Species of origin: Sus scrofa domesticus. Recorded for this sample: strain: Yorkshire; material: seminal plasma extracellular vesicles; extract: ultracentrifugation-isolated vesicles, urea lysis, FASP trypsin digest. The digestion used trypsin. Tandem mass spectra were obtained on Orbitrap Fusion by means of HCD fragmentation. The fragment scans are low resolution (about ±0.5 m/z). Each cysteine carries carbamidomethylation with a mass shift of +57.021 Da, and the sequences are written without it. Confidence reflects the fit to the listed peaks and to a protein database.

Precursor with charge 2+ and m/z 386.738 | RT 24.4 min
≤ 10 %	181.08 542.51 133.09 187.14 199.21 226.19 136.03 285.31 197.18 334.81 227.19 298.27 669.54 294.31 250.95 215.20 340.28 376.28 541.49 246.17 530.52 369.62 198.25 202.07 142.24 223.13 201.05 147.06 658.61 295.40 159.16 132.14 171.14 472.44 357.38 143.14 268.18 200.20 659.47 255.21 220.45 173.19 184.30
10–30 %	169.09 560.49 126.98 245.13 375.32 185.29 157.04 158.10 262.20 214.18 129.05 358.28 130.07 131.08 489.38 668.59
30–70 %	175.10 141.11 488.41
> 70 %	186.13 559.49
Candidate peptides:
1. NVALLSR	99%
Modifications: none
Elemental formula: C33H61N11O10
Theoretical neutral mass: 771.4603 Da
Intensity explained: 52%
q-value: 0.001
Observed mass: 771.461 Da
Labelled peaks: {"186.13": "a2", "559.49": "y5", "175.10": "y1", "488.41": "y4", "560.49": "y5 isotope", "245.13": "y2-NH3 or y4^2+", "375.32": "y3", "262.20": "y2", "214.18": "b2", "358.28": "y3-NH3", "489.38": "y4 isotope", "285.31": "b3", "197.18": "b2-NH3", "376.28": "y3 isotope", "541.49": "y5-H2O", "357.38": "y3-H2O", "268.18": "b3-NH3"}